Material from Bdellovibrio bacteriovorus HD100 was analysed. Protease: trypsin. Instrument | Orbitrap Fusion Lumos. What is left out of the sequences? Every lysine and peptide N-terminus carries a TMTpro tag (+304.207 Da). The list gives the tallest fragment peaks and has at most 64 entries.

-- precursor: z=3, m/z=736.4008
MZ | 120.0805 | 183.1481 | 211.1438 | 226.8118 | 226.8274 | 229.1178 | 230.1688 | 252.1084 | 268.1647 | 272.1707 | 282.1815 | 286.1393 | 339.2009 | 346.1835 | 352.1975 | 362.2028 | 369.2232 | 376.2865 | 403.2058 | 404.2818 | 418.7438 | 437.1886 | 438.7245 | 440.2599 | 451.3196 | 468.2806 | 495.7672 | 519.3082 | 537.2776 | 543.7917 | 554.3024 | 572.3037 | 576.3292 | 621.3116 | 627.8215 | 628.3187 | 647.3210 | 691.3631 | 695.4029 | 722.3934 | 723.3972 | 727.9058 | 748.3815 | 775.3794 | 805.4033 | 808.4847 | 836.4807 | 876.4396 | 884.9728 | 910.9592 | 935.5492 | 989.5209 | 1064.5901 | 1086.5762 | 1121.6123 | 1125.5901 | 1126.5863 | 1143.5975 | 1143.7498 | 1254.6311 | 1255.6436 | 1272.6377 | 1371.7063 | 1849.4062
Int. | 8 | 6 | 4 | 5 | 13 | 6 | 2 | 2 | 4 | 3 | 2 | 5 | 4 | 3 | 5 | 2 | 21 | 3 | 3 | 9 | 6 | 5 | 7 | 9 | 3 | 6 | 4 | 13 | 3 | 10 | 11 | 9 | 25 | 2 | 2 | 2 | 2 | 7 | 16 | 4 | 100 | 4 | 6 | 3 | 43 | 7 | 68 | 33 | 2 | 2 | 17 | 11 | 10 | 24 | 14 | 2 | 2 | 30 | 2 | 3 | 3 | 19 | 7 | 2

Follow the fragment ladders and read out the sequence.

Precursor at m/z 736.4008 and 3+, hence neutral mass 2206.181 Da.

y fragments, read from the C-terminus, starting with one water and one proton (19.018):
y2 272.1707: +253.1529 = a mass that would fit P + R
y3 369.2232: +97.0525 = P
y4 440.2599: +71.0367 = A
y5 554.3024: +114.0425 = N
y6 691.3631: +137.0607 = H
y7 748.3815: +57.0184 = G
y8 805.4033: +57.0218 = G
y9 876.4396: +71.0363 = A
y10 989.5209: +113.0813 = L/I
y11 1086.5762: +97.0553 = P
y12 1143.5975: +57.0213 = G
y13 1272.6377: +129.0402 = E
y14 1371.7063: +99.0686 = V
From the final y ion to the full peptide (MH+): 835.48 = a gap that this step does not resolve

With a proton (1.007) as the starting point, the b ladder from the N-terminus reads:
b1 404.2818: +403.2745 = V with the terminal +304.21
b2 519.3082: +115.0264 = D
b3 576.3292: +57.0210 = G
b4 723.3972: +147.0680 = F
b5 836.4807: +113.0835 = L/I
b6 935.5492: +99.0685 = V
b7 1064.5901: +129.0409 = E
b8 1121.6123: +57.0222 = G

From these steps alone: VDGFLVEGPLAGGHNAP[gap 253.1529]. Each L may be isoleucine.

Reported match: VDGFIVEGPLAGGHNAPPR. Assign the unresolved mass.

Gap 253.1529 -> PR (253.154)
The whole peptide comes to 2206.182 Da, against 2206.181 measured.

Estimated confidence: confident, 99%
Peak identities: [(120.0805, "Imm-F"), (183.1481, "PL-CO internal"), (211.1438, "PL internal"), (229.1178, "VE internal"), (252.1084, "HN internal"), (268.1647, "GPL internal"), (272.1707, "y2"), (282.1815, "PLA internal"), (286.1393, "VEG internal"), (339.2009, "GPLA internal"), (346.1835, "y6++"), (352.1975, "y3-NH3"), (369.2232, "y3"), (376.2865, "a1"), (403.2058, "y8++"), (404.2818, "b1"), (438.7245, "y9++"), (440.2599, "y4"), (519.3082, "b2"), (537.2776, "y5-NH3"), (543.7917, "y11++"), (554.3024, "y5"), (572.3037, "y12++"), (576.3292, "b3"), (627.8215, "y13-H2O++"), (628.3187, "y13-H2O++ M+1"), (691.3631, "y6"), (695.4029, "a4"), (723.3972, "b4"), (748.3815, "y7"), (805.4033, "y8"), (808.4847, "a5"), (836.4807, "b5"), (876.4396, "y9"), (935.5492, "b6"), (989.5209, "y10"), (1064.5901, "b7"), (1086.5762, "y11"), (1121.6123, "b8"), (1143.5975, "y12"), (1254.6311, "y13-H2O"), (1255.6436, "y13-H2O M+1"), (1272.6377, "y13"), (1371.7063, "y14")]